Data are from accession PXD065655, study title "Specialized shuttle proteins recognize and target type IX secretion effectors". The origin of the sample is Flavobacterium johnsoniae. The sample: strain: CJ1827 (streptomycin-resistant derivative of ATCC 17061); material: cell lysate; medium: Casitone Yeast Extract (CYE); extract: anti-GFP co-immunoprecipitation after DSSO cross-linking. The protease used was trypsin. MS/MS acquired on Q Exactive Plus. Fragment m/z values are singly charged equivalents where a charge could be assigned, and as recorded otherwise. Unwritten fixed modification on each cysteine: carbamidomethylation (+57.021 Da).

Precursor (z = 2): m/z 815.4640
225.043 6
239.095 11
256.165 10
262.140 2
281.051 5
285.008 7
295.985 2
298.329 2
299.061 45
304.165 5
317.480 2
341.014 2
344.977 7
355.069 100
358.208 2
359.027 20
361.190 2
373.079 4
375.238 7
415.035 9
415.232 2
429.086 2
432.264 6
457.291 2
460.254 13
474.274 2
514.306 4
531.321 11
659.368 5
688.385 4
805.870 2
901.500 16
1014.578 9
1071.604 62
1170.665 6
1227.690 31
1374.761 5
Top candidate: VGVFGVGIELQGLVDK, confident, 99%
Mods: none
Chemical formula: C75H124N18O22
Backbone bonds with an ion: 9 of 15
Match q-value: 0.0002
Observed mass: 1628.913 Da
Residues the ladder does not order: V1-V3, E9-L10, G12-V14, D15-K16
Marked peaks:
* 1071.60 = y10
* 1227.69 = y12
* 901.50 = y8
* 460.25 = b5
* 531.32 = y5
* 256.17 = b3
* 1014.58 = y9
* 1170.67 = y11
* 1374.76 = y13
* 304.17 = GVF internal
* 659.37 = y6
* 262.14 = y2